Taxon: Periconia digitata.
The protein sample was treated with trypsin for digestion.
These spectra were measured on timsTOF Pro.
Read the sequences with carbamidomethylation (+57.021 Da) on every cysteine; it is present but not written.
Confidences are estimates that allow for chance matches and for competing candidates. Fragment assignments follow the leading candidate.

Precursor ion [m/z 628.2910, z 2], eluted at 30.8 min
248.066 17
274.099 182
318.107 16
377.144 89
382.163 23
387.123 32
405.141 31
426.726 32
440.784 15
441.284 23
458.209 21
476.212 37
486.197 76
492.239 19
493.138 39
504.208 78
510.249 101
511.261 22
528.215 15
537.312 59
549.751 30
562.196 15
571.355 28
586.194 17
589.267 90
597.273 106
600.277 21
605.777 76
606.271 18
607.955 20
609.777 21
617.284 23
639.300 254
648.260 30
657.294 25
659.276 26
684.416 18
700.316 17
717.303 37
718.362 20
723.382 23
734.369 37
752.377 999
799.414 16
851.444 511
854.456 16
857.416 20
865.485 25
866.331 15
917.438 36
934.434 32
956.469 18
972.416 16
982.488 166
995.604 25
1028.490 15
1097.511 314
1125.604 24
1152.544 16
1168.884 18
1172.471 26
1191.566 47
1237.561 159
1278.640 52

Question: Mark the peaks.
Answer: y4 510.249 | y5 639.300 | y6 752.377 | y7 851.444 | y8 982.488 | y9 1097.511 | b3 274.099 | b4 405.141 | b5 504.208 | b6 617.284 | y4-H2O 492.239 | y6-H2O 734.369 | b4-H2O 387.123 | b5-H2O 486.197 | a4 377.144 | a5 476.212 | int(ADM) 318.107

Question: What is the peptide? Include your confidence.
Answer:
1) SADMVLEEFSK	high

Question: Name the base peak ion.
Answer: mz=752.377; ion=y6; description=the last 6 residues (LEEFSK), charge 1+

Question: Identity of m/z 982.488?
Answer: Peak at m/z 982.488, assigned y8: the last 8 residues (MVLEEFSK), charge 1+.

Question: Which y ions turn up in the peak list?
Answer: y4, y5, y6, y7, y8 and y9.